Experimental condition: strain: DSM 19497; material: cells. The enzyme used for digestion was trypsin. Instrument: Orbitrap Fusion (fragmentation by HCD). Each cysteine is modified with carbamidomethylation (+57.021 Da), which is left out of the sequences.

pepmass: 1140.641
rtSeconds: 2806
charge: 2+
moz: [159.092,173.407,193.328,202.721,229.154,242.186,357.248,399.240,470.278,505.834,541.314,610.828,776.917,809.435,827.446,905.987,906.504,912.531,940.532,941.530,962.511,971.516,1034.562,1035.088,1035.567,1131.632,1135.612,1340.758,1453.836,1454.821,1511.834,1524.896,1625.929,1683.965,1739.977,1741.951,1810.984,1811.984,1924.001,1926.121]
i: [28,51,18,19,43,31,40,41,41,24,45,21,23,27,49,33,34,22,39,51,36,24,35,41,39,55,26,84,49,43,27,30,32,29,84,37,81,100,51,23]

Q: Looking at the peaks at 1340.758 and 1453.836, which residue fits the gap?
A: Subtraction gives 113.078, which matches the residue mass of leucine or isoleucine (L/I) (113.084).

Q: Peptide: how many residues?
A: Length: 22 residues.

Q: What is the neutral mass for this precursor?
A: That works out to 2279.267 Da: (m/z − 1.00728) × 2.

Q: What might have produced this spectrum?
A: VLWAAGGTAIAEGISHYILKPL (prob. 0.99)

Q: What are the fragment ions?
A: 159.092 (immonium W), 229.154 (y2), 242.186 (int LK), 357.248 (y3), 399.240 (b3), 470.278 (b4), 541.314 (b5), 809.435 (b9-H2O), 827.446 (b9), 905.987 (b18++), 912.531 (a10), 940.532 (b10), 941.530 (y19++), 962.511 (b19++), 1034.562 (y20++), 1131.632 (parent-H2O++), 1340.758 (y12), 1453.836 (y13), 1524.896 (y14), 1625.929 (y15), 1739.977 (y17), 1810.984 (b18), 1811.984 (b18 iso1), 1924.001 (b19)

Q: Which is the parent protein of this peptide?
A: Undecaprenyl-diphosphatase BcrC (bcrC, A0A0D8FUM3), residues 65 to 86.

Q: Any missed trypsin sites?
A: No site was missed.